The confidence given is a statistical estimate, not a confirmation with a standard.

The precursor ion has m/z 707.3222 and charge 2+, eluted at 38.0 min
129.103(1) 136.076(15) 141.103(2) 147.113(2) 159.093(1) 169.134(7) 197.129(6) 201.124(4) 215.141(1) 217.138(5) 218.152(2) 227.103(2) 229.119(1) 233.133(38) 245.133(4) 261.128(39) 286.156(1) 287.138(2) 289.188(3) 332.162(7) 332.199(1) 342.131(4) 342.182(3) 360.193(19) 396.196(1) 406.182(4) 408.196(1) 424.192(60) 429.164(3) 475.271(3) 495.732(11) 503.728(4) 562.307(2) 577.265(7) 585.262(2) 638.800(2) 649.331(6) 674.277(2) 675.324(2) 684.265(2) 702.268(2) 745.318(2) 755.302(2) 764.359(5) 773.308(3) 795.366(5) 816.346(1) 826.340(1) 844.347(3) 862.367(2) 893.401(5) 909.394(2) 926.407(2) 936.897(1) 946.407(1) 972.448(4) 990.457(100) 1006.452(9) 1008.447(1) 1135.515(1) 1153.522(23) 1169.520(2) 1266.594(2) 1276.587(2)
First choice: M[+15.9949]LYPEDSSWAAK
ID confidence: 99%
Alternatives: none close
Modifications: oxidation on M1
Theoretical neutral mass: 1412.6282 Da
Precursor mass error: +1.2 ppm
Intensity explained: 80%
Bond coverage: 10 of 11
Protein: SAM pointed domain-containing Ets transcription factor (SPDEF, O95238)
Species: Homo sapiens
Precursor neutral mass: 1412.630 Da
Order not fixed by the main ion series: none
Peak assignments:
ion	m/z
y1-H2O	129.103
Y immonium	136.076
y1	147.113
W immonium	159.093
b2-CH4SO	197.129
y2-NH3	201.124
y2	218.152
int. PE	227.103
a2	233.133
b2	261.128
y3	289.188
int. PED	342.131
b3-CH4SO	360.193
a3	396.196
b3-H2O	406.182
b3	424.192
int. PEDS	429.164
y4	475.271
y9²⁺	495.732
y10²⁺	577.265
y6	649.331
precursor-CH4SO²⁺	675.324
y7	764.359
y8	893.401
y9-H2O	972.448
y9	990.457
y10-H2O	1135.515
y10	1153.522
y11	1266.594

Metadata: The material is from Homo sapiens. Ion dissociation was performed by HCD.